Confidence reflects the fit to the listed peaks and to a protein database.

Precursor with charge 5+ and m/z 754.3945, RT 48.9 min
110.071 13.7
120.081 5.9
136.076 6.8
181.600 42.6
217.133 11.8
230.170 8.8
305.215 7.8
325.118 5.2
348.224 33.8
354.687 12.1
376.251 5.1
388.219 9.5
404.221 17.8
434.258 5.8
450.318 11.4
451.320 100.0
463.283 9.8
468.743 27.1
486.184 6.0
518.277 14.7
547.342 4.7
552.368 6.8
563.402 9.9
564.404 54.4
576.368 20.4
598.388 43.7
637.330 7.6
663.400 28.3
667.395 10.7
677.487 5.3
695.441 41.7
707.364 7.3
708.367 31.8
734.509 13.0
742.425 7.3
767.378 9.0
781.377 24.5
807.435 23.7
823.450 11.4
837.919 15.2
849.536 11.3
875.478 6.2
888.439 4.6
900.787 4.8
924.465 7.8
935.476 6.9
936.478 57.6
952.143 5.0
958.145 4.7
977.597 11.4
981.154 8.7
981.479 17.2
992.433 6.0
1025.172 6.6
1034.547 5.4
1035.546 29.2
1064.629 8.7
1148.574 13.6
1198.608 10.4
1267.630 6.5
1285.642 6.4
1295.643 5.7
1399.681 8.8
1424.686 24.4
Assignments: 110.071: imm. H | 120.081: imm. F | 305.215: cleaved tag | 348.224: y3++ | 376.251: b1+ | 451.320: y1+ | 463.283: b2+ | 486.184: int(PDASD) | 576.368: b3+ | 598.388: y2+ | 663.400: b4+ | 695.441: y3+ | 781.377: b12++ | 837.919: b13++ | 875.478: b6+ | 888.439: b14++ | 900.787: b23+++ | 924.465: b24+++ | 958.145: b25+++ | 981.479: b16++ | 1025.172: b27+++ | 1148.574: b9+ | 1295.643: b10+ | 1424.686: b11+
Best candidate: (tmtpro)-ASLSPDASDFEHITADTPSRPLSATSNPFK(tmtpro) (0.99)
Modifications: a TMTpro tag on the N-terminus and a TMTpro tag on K30
Theoretical neutral mass: 3766.9299 Da
Intensity explained: 45%
Cleavages seen: 18 of 29
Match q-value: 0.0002
Protein match: Cytospin-B (Specc1, Q5SXY1)
Taxon: Mus musculus

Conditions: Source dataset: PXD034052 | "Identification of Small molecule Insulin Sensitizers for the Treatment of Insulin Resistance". Sample from Mus musculus. Conditions of this sample: multiplex: pooled TMTpro-16plex channels of mixed experimental conditions. Digestion of the proteins employed trypsin. Fragmentation was carried out by HCD, with Orbitrap Eclipse as the instrument.